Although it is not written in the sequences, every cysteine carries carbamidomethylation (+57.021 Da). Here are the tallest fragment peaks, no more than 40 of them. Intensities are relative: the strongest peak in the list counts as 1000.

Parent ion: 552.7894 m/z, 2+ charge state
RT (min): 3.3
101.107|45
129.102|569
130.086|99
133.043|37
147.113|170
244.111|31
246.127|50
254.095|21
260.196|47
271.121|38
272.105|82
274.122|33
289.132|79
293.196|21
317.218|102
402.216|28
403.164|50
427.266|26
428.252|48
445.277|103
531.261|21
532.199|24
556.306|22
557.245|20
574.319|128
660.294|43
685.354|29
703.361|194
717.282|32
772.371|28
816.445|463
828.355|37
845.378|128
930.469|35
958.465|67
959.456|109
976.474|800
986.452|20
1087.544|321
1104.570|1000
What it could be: {"KCLEEQGLK": "almost certain"}
PTMs: only the fixed ones; Molecular formula: C46H81N13O16S; Theoretical neutral mass: 1103.5645 Da; Precursor error: -0.2 ppm; Explained intensity: 89%; Backbone bonds with an ion: 8 of 8; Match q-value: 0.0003; Observed mass: 1103.564 Da; Order taken from the database: none
Annotated peaks: 147.113 (y1) | 260.196 (y2) | 317.218 (y3) | 445.277 (y4) | 574.319 (y5) | 703.361 (y6) | 816.445 (y7) | 976.474 (y8) | 289.132 (b2) | 402.216 (b3) | 531.261 (b4) | 845.378 (b7) | 958.465 (b8) | 129.102 (y1-H2O) | 130.086 (y1-NH3) | 427.266 (y4-H2O) | 428.252 (y4-NH3) | 556.306 (y5-H2O) | 685.354 (y6-H2O) | 959.456 (y8-NH3) | 271.121 (b2-H2O) | 272.105 (b2-NH3) | 828.355 (b7-NH3) | 101.107 (a1) | 930.469 (a8) | 1104.570 (precursor) | 246.127 (internal-CL-CO) | 274.122 (internal-CL) | 403.164 (internal-CLE) | 133.043 (imm(C(cam)))

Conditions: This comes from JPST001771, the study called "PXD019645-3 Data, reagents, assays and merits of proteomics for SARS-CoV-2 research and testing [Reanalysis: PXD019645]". Recorded for this sample: material: cells. Proteins were cut into peptides with trypsin. The peptides were measured on Orbitrap Fusion Lumos.